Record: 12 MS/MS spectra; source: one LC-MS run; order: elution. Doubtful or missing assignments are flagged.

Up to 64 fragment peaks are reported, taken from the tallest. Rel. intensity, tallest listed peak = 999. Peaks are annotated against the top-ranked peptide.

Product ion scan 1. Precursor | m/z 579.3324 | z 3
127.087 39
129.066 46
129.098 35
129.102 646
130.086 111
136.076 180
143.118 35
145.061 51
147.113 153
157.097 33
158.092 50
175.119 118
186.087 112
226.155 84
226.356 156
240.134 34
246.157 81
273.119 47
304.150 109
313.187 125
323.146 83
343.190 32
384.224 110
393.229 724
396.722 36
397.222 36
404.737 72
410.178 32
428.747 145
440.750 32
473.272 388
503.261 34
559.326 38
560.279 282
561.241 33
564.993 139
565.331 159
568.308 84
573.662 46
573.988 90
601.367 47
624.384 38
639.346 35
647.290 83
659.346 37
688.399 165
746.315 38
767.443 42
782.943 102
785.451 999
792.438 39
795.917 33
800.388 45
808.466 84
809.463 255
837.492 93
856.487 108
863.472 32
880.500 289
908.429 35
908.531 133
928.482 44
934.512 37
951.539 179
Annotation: {"147.113": "y1 +K", "473.272": "y5", "601.367": "y6 +K", "688.399": "y7 +S", "785.451": "y8 +P", "393.229": "y8^2", "856.487": "y9 +A", "428.747": "y9^2", "782.943": "y17^2", "397.222": "b3 +K(+43.01)PQ", "624.384": "b5 +KV", "809.463": "b8 +AGG", "880.500": "b9 +A", "440.750": "b9^2", "951.539": "b10 +A", "129.102": "y1-H2O", "130.086": "y1-NH3", "767.443": "y8-H2O", "384.224": "y8-H2O^2", "792.438": "b8-NH3", "396.722": "b8-NH3^2", "863.472": "b9-NH3", "934.512": "b10-NH3", "573.662": "precursor-NH3^3", "129.066": "int. AG", "186.087": "int. AGG", "226.155": "int. KP", "240.134": "int. AAP", "313.187": "int. PSK", "568.308": "int. PSKPAS"}
Peptide call: K(+43.01)PQKVAGGAAPSKPASAK, probability 0.80 or another sequence or form, probability 0.20

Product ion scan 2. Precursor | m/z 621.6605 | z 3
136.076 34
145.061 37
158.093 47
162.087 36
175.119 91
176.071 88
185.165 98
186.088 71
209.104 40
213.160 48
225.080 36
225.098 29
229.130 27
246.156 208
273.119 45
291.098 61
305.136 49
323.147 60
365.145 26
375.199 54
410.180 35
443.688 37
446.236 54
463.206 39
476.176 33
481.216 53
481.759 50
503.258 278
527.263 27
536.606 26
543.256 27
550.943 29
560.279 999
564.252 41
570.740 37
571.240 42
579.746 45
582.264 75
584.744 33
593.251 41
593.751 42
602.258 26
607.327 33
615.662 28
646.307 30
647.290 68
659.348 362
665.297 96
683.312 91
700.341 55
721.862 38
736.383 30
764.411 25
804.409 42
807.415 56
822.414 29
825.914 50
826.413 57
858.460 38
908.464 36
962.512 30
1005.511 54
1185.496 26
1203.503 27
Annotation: {"175.119": "y1 +R", "736.383": "y6", "807.415": "y7 +A", "908.464": "y8 +T", "1005.511": "y9 +P", "503.258": "y9^2", "721.862": "y13^2", "527.263": "y14^3 +H", "825.914": "y15^2 +A", "550.943": "y15^3", "213.160": "b2 +VI", "858.460": "b8", "158.093": "y1-NH3", "185.165": "a2", "615.662": "precursor-H2O^3", "826.413": "y15^2 isotope"}
Peptide call: VIAHGKDHPTAATK(+43.01)MSR, probability 0.30 or another sequence or form, probability 0.70

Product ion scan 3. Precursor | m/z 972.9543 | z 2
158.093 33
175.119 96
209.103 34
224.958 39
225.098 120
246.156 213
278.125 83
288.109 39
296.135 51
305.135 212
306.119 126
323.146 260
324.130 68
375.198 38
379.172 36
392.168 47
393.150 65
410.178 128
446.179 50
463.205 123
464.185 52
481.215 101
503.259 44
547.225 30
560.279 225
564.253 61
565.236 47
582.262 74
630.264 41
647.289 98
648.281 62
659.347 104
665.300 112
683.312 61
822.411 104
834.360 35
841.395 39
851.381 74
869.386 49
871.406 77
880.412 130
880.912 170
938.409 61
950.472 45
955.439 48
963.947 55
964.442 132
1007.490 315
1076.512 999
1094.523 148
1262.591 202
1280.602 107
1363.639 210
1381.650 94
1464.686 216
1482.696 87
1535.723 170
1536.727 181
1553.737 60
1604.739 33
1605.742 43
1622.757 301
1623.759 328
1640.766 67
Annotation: {"175.119": "y1 +R", "246.156": "y2 +A", "375.198": "y3 +E", "503.259": "y5 +GA", "560.279": "y6 +G", "659.347": "y7 +V", "822.411": "y8 +Y", "950.472": "y9 +Q", "1007.490": "y10 +G", "1076.512": "y11 +S(-18.01)", "1262.591": "y12 +W", "1363.639": "y13 +T", "1464.686": "y14 +T", "1535.723": "y15 +A", "1622.757": "y16 +S", "880.412": "y17^2 +H", "323.146": "b3 +NAH", "410.178": "b4 +S", "481.215": "b5 +A", "582.262": "b6 +T", "683.312": "b7 +T", "869.386": "b8 +W", "938.409": "b9 +S(-18.01)", "1604.739": "y16-H2O", "1605.742": "y16-NH3", "871.406": "y17-H2O^2", "305.135": "b3-H2O", "306.119": "b3-NH3", "392.168": "b4-H2O", "393.150": "b4-NH3", "463.205": "b5-H2O", "464.185": "b5-NH3", "564.253": "b6-H2O", "565.236": "b6-NH3", "665.300": "b7-H2O", "851.381": "b8-H2O", "158.093": "a2", "841.395": "a8", "963.947": "precursor-H2O^2", "964.442": "precursor-NH3^2", "209.103": "int. AH", "225.098": "int. HS", "278.125": "int. AHS-H2O", "296.135": "int. AHS", "880.912": "y17^2 isotope", "1536.727": "y15 isotope", "1623.759": "y16 isotope"}
Peptide call: NAHSATTWS(-18.01)GQYVGGAEAR, probability 0.60 or NAHSATT(-18.01)WSGQYVGGAEAR, probability 0.25
Too few site-determining ions to place the modification firmly.

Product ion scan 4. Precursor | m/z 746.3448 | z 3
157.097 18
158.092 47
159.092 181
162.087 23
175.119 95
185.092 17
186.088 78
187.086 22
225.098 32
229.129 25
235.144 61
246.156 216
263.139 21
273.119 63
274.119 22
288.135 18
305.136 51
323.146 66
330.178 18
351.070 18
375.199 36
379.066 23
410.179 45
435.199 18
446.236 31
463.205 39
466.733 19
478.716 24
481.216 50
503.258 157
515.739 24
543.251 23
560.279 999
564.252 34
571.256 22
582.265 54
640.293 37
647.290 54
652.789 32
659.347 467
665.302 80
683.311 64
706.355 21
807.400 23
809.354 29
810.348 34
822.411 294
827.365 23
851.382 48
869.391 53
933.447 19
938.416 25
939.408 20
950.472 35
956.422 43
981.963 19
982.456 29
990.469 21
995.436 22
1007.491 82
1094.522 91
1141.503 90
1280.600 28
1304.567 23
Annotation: {"175.119": "y1 +R", "435.199": "y3 +ME", "582.265": "y4 +F", "683.311": "y5 +T", "827.365": "y7 +GS", "659.347": "b6", "330.178": "b6^2", "822.411": "b7 +Y", "158.092": "y1-NH3", "564.252": "y4-H2O", "665.302": "y5-H2O", "809.354": "y7-H2O", "810.348": "y7-NH3", "995.436": "y9-H2O"}
Peptide call: ISTNDKYGISSGDAGSTFMER with an M+1 precursor, probability 0.70 or another sequence or form, probability 0.30

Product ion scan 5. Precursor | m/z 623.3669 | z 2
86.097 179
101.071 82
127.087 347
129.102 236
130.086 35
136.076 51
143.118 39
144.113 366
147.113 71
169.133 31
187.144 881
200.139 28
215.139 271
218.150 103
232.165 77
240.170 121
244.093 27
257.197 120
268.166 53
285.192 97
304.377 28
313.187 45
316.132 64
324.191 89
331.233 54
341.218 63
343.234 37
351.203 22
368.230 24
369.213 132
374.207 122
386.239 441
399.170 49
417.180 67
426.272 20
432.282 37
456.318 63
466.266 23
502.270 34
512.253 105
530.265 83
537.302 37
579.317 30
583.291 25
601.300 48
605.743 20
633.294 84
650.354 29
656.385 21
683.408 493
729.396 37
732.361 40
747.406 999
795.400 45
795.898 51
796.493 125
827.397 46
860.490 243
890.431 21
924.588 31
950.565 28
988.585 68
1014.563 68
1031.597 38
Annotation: {"147.113": "y1 +K", "218.150": "y2 +A", "331.233": "y3 +I", "432.282": "y4 +T", "579.317": "y5 +M(+15.99)", "650.354": "y6 +A", "747.406": "y7 +P", "374.207": "y7^2", "860.490": "y8 +I", "1031.597": "y9 +K(+43.01)", "215.139": "b2 +TL", "386.239": "b3 +K(+43.01)", "129.102": "y1-H2O", "130.086": "y1-NH3", "200.139": "y2-H2O", "683.408": "y7-CH4SO", "729.396": "y7-H2O", "796.493": "y8-CH4SO", "1014.563": "y9-NH3", "368.230": "b3-H2O", "369.213": "b3-NH3", "187.144": "a2", "257.197": "int. LK(+43.01)-CO", "285.192": "int. LK(+43.01)", "316.132": "int. PAM(+15.99)", "417.180": "int. PAM(+15.99)T", "530.265": "int. PAM(+15.99)TI", "601.300": "int. PAM(+15.99)TIA", "86.097": "L/I immonium"}
Peptide call: TLK(+43.01)IPAM(+15.99)TIAK, probability 0.90

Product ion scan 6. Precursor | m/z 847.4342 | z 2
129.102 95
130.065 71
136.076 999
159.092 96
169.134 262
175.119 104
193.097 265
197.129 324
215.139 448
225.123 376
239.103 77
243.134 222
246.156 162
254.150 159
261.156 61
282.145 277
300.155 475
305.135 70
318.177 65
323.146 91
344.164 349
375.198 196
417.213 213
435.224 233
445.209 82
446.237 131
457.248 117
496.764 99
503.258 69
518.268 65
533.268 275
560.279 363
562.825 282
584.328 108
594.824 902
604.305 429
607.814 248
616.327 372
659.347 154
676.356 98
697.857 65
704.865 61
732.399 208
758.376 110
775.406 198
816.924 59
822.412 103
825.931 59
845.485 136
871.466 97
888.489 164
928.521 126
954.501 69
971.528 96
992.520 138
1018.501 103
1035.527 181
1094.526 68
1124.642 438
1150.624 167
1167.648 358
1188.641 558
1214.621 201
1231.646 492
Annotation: {"261.156": "y3 +GGK", "318.177": "y4 +G", "375.198": "y5 +G", "446.237": "y6 +A", "533.268": "y7 +S", "604.305": "y8 +A", "775.406": "y9 +K(+43.01)", "888.489": "y10 +I", "1035.527": "y11 +M(+15.99)", "518.268": "y11^2", "1231.646": "y13 +PV", "616.327": "y13^2", "697.857": "y14^2 +Y", "243.134": "b2 +EI", "300.155": "b3 +G", "659.347": "b6 +YPV", "129.102": "y1-H2O", "758.376": "y9-NH3", "871.466": "y10-NH3", "971.528": "y11-CH4SO", "1018.501": "y11-NH3", "1167.648": "y13-CH4SO", "1214.621": "y13-NH3", "584.328": "y13-CH4SO^2", "607.814": "y13-NH3^2", "225.123": "b2-H2O", "282.145": "b3-H2O", "445.209": "b4-H2O", "215.139": "a2", "169.134": "int. PV-CO", "197.129": "int. PV", "344.164": "int. PVM(+15.99)", "417.213": "int. GYPV", "457.248": "int. PVM(+15.99)I", "136.076": "Y immonium"}
Peptide call: EIGYPVM(+15.99)IK(+43.01)ASAGGGGK, probability 0.90

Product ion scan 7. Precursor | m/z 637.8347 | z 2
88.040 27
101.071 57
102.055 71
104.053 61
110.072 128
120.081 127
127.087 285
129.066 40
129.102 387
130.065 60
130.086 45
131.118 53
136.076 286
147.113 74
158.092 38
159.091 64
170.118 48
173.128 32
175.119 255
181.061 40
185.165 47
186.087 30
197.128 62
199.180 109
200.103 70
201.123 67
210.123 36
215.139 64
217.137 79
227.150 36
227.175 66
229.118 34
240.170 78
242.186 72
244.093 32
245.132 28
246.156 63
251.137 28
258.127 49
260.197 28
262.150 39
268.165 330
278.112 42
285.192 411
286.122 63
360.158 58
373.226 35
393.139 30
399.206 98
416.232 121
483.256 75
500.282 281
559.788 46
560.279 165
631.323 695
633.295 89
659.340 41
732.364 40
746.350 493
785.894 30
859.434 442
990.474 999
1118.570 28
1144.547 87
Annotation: {"175.119": "y1 +R", "500.282": "y4 +PVE", "631.323": "y5 +M", "746.350": "y6 +D", "859.434": "y7 +I", "990.474": "y8 +M", "285.192": "b2 +IK(+43.01)", "416.232": "b3 +M", "158.092": "y1-NH3", "483.256": "y4-NH3", "1144.547": "y9-NH3", "268.165": "b2-NH3", "399.206": "b3-NH3", "197.128": "int. PV", "201.123": "int. ID-CO", "217.137": "int. MI-CO", "229.118": "int. ID", "245.132": "int. MI", "360.158": "int. MID", "88.040": "D immonium", "102.055": "E immonium", "104.053": "M immonium"}
Peptide call: IK(+43.01)MIDMPVER, probability 0.55 or (+43.01)-IKMIDMPVER, probability 0.35
Too few site-determining ions to place the modification firmly.

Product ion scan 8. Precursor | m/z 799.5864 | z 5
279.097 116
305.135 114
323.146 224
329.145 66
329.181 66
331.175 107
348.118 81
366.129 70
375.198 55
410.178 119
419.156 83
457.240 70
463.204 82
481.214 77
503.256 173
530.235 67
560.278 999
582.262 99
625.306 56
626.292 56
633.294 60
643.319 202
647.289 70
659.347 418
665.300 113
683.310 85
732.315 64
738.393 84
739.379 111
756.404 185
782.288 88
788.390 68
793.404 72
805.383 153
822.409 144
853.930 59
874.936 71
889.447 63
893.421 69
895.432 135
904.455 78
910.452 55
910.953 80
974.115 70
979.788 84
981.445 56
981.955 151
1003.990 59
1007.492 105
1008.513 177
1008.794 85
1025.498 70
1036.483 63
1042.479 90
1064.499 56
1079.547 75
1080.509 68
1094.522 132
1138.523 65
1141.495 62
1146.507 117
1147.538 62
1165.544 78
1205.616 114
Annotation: none made
Peptide call: no reliable match

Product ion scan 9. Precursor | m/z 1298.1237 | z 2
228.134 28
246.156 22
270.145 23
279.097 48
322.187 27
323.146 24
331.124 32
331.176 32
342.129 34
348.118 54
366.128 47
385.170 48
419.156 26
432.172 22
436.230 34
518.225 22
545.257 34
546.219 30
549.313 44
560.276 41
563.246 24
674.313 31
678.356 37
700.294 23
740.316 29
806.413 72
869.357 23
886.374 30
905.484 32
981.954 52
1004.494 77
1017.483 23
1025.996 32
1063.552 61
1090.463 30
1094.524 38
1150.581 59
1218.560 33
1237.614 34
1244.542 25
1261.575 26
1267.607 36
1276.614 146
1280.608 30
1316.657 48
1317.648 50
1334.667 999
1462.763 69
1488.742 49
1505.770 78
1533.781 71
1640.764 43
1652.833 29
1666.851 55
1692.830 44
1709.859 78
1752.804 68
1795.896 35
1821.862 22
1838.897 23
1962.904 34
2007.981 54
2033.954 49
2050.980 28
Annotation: {"322.187": "y2 +FR", "436.230": "y3 +N", "549.313": "y4 +L", "678.356": "y5 +E", "806.413": "y6 +Q", "905.484": "y7 +V", "1063.552": "y9 +GT", "1150.581": "y10 +S", "1237.614": "y11 +S", "1334.667": "y12 +P", "1505.770": "y13 +K(+43.01)", "1652.833": "y14 +F", "1709.859": "y15 +G", "1838.897": "y16 +E", "2050.980": "y18 +PD", "1025.996": "y18^2", "545.257": "b5", "886.374": "b8 +PDE", "1090.463": "b10 +GF", "1261.575": "b11 +K(+43.01)", "1316.657": "y12-H2O", "1317.648": "y12-NH3", "1488.742": "y13-NH3", "1692.830": "y15-NH3", "1821.862": "y16-NH3", "2033.954": "y18-NH3", "1017.483": "y18-NH3^2", "740.316": "b7-NH3", "869.357": "b8-NH3", "1244.542": "b11-NH3", "228.134": "int. VQ", "331.124": "int. SEN", "342.129": "int. PDE", "432.172": "int. TSEN", "546.219": "int. PDEGF"}
Peptide call: ITSENPDEGFK(+43.01)PSSGTVQELNFR, probability 0.90

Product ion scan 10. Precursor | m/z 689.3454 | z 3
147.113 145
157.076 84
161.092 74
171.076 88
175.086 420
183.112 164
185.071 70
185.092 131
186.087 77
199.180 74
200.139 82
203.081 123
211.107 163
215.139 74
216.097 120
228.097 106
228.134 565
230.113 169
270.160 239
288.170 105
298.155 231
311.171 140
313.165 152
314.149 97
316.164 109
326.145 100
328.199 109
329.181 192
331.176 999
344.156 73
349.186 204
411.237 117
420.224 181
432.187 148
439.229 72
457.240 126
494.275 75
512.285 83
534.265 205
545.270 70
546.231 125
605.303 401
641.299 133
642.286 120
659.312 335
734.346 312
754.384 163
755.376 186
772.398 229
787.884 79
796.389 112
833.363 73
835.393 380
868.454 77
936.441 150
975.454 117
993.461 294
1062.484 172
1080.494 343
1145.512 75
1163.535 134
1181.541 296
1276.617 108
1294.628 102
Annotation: none made
Peptide call: unassigned

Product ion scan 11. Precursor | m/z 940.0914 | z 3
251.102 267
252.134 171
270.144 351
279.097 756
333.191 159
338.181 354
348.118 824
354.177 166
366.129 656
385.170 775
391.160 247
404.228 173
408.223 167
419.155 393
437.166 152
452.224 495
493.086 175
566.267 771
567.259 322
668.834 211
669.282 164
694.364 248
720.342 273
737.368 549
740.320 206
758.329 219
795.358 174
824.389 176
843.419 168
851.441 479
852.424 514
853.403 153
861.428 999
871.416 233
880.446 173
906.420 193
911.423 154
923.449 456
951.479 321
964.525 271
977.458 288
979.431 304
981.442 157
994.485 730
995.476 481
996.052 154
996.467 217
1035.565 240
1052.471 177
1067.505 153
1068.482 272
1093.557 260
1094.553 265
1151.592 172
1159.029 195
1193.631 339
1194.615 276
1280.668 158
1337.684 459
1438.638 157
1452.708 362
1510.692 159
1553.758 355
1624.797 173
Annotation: {"824.389": "y8", "911.423": "y9 +S", "1438.638": "y13", "1068.482": "b9", "354.177": "b3-H2O"}
Peptide call: EK(+43.01)AMTDTFTLQAHDQFSPFSSSSGR, probability 0.30 or another sequence or form, probability 0.70

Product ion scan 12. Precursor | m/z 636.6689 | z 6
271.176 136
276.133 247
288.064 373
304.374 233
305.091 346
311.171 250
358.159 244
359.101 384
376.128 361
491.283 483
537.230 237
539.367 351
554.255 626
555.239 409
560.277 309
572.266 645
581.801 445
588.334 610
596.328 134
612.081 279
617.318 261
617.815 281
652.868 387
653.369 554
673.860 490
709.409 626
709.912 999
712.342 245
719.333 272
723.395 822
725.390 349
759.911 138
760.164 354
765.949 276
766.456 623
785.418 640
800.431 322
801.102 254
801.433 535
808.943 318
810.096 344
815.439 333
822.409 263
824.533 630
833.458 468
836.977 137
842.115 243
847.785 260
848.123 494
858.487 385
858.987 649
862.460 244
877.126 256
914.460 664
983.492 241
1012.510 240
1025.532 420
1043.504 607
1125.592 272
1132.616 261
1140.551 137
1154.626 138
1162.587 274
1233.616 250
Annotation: {"491.283": "y5", "588.334": "y6 +P", "725.390": "y7 +H", "1025.532": "y10 +GKD", "1162.587": "y11 +H", "581.801": "y11^2", "1233.616": "y12 +A", "617.318": "y12^2", "673.860": "y13^2 +I", "723.395": "y14^2 +V", "808.943": "y15^2 +K(+43.01)", "858.487": "y16^2 +V", "815.439": "y22^3", "847.785": "y23^3 +P", "572.266": "b6", "719.333": "b7 +F", "822.409": "y8-H2O", "800.431": "y15-NH3^2", "554.255": "b6-H2O", "555.239": "b6-NH3", "617.815": "y12^2 isotope", "848.123": "y23^3 isotope", "858.987": "y16^2 isotope"}
Peptide call: LDNASAFQGAVISPHYDSLLVK(+43.01)VIAHGKDHPTAATK, probability 0.35 or another sequence or form, probability 0.65

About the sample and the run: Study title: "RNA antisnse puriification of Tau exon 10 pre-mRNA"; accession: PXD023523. Organism of origin: Homo sapiens. Sample details: strain: SH-SY5Y; material: cells; genotype: stably expressing Tau minigene; treatment: GAPDH mRNA probe pull-down (control); extract: RNA antisense purification after UV crosslinking. The sample was digested using trypsin. These are HCD spectra acquired on Q Exactive HF.